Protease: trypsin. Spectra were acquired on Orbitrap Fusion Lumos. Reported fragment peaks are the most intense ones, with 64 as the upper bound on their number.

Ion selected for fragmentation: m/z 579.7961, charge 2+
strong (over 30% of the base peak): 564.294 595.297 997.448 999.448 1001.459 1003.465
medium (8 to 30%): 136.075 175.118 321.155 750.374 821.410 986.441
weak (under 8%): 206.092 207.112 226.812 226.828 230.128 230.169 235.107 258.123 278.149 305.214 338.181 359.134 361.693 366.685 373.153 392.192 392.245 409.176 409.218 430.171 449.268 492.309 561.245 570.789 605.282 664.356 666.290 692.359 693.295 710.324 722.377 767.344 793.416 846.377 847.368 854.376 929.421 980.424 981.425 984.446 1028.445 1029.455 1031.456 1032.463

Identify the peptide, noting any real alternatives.
(tmtpro)-SGDWAYR (99%)

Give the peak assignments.
136.075 immonium Y, 175.118 y1, 207.112 int. AY-CO, 230.128 int. WA-CO, 235.107 int. AY, 258.123 int. WA, 305.214 whole tag, 321.155 y2-NH3, 338.181 y2, 359.134 int. GDW, 392.192 y3-NH3, 392.245 b1, 409.218 y3, 430.171 int. GDWA, 449.268 b2, 564.294 b3, 570.789 precursor-H2O^2+, 595.297 y4, 693.295 y5-NH3, 710.324 y5, 722.377 a4, 750.374 b4, 767.344 y6, 793.416 a5, 821.410 b5